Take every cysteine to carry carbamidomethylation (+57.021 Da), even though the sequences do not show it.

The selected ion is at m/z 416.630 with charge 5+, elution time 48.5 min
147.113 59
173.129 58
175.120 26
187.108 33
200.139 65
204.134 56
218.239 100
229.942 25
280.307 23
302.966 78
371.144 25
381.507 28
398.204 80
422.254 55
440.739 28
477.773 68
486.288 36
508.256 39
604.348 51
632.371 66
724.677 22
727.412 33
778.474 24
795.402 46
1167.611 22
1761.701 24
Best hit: IAKTHEDIEAQIREIQGK
Match probability: 90%
Lower-ranked matches: none in contention
Modifications: none
Formula: C89H151N27O30
Monoisotopic mass: 2078.1120 Da
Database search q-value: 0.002
Organism: Homo sapiens
Neutral mass: 2078.114 Da
Labelled peaks: b7^2+ 398.20, y8-17^2+ 477.77, y1 147.11, y2 204.13, y7^2+ 422.25, b7 795.40, y8^2+ 486.29, y2-17 187.11

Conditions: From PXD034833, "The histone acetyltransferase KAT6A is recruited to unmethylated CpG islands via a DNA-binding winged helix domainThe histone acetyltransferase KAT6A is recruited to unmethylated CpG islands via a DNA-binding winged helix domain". The sample was prepared from Homo sapiens. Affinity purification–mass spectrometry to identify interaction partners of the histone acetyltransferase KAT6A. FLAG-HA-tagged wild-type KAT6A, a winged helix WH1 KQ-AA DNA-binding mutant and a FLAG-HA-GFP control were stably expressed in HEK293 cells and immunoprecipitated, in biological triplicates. Cleaved with trypsin. Spectra were recorded on Q Exactive HF using HCD fragmentation.